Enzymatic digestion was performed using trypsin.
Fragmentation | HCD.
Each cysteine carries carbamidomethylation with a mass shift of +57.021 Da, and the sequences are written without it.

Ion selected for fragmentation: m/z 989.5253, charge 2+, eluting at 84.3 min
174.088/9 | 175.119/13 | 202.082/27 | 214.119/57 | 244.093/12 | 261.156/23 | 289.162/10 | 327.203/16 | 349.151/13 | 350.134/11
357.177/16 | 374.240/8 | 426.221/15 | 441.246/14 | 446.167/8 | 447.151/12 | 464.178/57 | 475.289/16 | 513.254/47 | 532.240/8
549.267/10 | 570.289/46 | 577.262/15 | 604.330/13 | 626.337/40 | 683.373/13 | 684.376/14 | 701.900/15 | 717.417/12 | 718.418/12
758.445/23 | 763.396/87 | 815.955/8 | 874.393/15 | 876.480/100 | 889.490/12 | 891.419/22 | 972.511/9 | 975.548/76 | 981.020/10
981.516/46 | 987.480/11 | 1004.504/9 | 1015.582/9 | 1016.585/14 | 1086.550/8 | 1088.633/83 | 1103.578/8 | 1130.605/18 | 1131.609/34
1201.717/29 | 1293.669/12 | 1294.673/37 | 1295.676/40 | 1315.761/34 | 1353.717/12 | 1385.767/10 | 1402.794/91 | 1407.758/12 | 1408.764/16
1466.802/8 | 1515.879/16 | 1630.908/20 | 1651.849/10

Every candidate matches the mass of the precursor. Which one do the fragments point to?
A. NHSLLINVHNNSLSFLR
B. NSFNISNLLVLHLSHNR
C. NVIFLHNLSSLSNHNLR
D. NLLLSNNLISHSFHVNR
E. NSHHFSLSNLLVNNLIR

The answer is B. Matched ions (b and y): 1 for A, 17 for B, 4 for C, 2 for D and 2 for E.

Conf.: fairly high
Ion assignments: 175.12 (y1) | 289.16 (y2) | 426.22 (y3) | 513.25 (y4) | 626.34 (y5) | 763.40 (y6) | 876.48 (y7) | 975.55 (y8) | 1088.63 (y9) | 1201.72 (y10) | 1315.76 (y11) | 1402.79 (y12) | 701.90 (y12 2+) | 1515.88 (y13) | 758.45 (y13 2+) | 202.08 (b2) | 349.15 (b3) | 1385.77 (y12-NH3) | 446.17 (b4-NH3) | 174.09 (a2) | 981.02 (prec-NH3 2+)